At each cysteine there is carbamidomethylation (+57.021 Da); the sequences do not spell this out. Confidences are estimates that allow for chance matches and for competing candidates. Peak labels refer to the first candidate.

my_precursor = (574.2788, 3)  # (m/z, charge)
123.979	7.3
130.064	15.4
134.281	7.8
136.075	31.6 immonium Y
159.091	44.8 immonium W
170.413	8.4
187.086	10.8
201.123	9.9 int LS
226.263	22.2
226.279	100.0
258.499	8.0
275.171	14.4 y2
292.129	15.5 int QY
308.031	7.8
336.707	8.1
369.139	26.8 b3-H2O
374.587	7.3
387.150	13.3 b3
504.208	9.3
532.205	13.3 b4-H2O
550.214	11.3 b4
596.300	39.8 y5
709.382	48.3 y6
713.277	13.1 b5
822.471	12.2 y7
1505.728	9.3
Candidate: EEQYYWILSAYQK
Probability correct: 99%
Modified residues: none
Elemental formula: C82H113N17O24
Precursor mass error: +0.1 ppm
Matched intensity: 57%
Cleavages seen: 7 of 12
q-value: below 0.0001
Protein match: glutamate--tRNA ligase (CHLRE_11g467547v5, A8JF35)
Location: 439-451
Neutral mass: 1719.815 Da
Residues the ladder does not order: E1-Q3, S9-Y11, Q12-K13

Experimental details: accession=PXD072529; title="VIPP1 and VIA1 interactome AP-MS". The study covers Synechocystis sp. PCC 6803 and Chlamydomonas reinhardtii. Protein digestion was performed with trypsin. MS/MS fragmentation: HCD.